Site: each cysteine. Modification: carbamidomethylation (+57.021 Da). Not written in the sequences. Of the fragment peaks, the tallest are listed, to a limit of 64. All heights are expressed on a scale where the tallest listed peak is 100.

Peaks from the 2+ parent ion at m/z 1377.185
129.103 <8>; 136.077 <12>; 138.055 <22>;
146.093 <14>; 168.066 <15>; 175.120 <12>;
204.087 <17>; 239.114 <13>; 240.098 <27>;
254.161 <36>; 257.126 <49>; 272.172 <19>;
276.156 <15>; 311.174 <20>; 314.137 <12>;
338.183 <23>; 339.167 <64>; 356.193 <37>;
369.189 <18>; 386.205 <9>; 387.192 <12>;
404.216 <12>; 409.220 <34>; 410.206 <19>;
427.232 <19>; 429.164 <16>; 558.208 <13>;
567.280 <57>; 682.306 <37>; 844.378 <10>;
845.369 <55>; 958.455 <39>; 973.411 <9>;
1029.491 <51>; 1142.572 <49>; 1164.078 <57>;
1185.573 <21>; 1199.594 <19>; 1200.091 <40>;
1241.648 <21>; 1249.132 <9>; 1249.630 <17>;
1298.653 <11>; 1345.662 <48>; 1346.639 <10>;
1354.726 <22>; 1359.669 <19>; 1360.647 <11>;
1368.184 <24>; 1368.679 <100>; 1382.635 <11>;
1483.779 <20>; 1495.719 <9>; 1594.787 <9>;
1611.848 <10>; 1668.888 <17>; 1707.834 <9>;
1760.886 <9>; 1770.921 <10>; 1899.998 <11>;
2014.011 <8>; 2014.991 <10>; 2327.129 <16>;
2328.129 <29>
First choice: QQVAPTDDETGKELVLALYDYQEK
Estimated confidence: confident, 99%
PTMs: none; Elemental formula: C121H189N29O44; Theoretical neutral mass: 2752.3443 Da; Explained intensity: 74%; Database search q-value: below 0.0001; From protein: Spectrin alpha chain, non-erythrocytic 1 (SPTAN1, Q13813); Position in protein: 958-981; Species: Homo sapiens; Measured neutral mass: 2752.355 Da
Marked peaks: y2 276.16 | y3 404.22 | y4 567.28 | y5 682.31 | y6 845.37 | y7 958.46 | y8 1029.49 | y9 1142.57 | y10 1241.65 | y11 1354.73 | y12 1483.78 | y14 1668.89 | y17 2014.01 | y20 2327.13 | y20²⁺ 1164.08 | y21²⁺ 1199.59 | y22²⁺ 1249.13 | b2 257.13 | b3 356.19 | b4 427.23 | y1-H2O 129.10 | y3-H2O 386.21 | y3-NH3 387.19 | b2-H2O 239.11 | b2-NH3 240.10 | b3-H2O 338.18 | b3-NH3 339.17 | b4-H2O 409.22 | b4-NH3 410.21 | b16-NH3 1707.83 | prec-H2O²⁺ 1368.18 | prec-NH3²⁺ 1368.68 | internal-PTD 314.14 | internal-PTDD 429.16 | internal-PTDDE 558.21 | Imm-Y 136.08 | y21²⁺ 13C 1200.09 | y22²⁺ 13C 1249.63 | y20 13C 2328.13

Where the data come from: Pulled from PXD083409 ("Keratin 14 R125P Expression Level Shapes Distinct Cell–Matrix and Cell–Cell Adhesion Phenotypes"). Sample source (organism): Homo sapiens. The sample: material: integrin adhesion complexes from keratinocytes; time: 72 h culture; extract: DTBP-crosslinked integrin adhesion complex isolation, in-gel trypsin digestion. The digestion used trypsin. The experiment used Q Exactive HF as its mass spectrometer.